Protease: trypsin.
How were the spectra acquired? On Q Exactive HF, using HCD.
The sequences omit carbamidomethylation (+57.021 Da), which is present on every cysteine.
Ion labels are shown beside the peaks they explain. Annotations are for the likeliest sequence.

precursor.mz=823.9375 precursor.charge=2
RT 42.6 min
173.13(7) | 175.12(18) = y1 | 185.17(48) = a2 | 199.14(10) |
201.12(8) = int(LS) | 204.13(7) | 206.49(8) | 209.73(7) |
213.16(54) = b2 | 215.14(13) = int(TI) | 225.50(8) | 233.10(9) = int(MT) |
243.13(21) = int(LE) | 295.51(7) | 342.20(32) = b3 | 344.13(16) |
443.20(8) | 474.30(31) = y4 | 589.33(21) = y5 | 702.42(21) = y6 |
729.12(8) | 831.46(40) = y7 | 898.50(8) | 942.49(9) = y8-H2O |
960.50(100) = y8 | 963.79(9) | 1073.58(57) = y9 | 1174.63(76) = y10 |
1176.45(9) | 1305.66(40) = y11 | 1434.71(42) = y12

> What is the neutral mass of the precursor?
In daltons, 1645.860, from (m/z − 1.00728) × 2.

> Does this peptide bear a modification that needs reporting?
No, none.

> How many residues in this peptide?
Number of residues: 14.

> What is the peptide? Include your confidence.
VLEMTIEELDLSVR (prob. 99%)

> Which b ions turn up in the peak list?
b2 and b3.

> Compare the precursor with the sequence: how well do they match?
The calculated value is m/z 823.9371, and the resulting error is +0.5 ppm.